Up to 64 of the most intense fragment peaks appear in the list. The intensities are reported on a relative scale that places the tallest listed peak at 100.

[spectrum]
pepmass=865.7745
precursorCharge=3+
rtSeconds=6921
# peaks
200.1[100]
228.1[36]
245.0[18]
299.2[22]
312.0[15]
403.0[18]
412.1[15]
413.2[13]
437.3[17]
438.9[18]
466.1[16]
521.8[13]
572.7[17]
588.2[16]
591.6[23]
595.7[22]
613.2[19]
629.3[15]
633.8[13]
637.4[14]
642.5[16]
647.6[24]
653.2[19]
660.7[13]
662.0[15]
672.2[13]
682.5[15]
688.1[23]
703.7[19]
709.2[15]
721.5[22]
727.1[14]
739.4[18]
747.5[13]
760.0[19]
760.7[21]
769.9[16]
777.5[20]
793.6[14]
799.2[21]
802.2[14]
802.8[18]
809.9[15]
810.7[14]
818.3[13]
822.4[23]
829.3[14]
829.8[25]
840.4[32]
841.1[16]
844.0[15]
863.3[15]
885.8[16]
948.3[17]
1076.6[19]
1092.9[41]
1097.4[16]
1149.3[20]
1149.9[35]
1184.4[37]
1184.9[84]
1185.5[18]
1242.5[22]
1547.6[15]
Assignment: NIAIVDDRTAYGQGLADEFEKAAK [probable]
Error: +1.5 ppm | Matched intensity: 32% | Cleavages seen: 9 of 23 | Source protein: ABC-type transporter, periplasmic component: HAAT family (H16_A3630, Q0K5N4) | Measured neutral mass: 2594.302 Da
Interpreted peaks:
822.4	y7
682.5	y13^2
1092.9	y20^2
1149.3	y21^2
1184.9	y22^2
228.1	b2
299.2	b3
709.2	b13^2
829.8	b16^2
769.9	b21^3
793.6	b22^3
200.1	a2 or y2-H2O
412.1	b4 or y7^2

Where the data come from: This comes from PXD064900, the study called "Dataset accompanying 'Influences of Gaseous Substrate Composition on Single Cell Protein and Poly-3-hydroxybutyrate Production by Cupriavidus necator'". The specimen is from Cupriavidus necator H16. enzyme=trypsin. Instrument of acquisition: Orbitrap Fusion Lumos. Expect fragment mass errors of up to 0.5 m/z.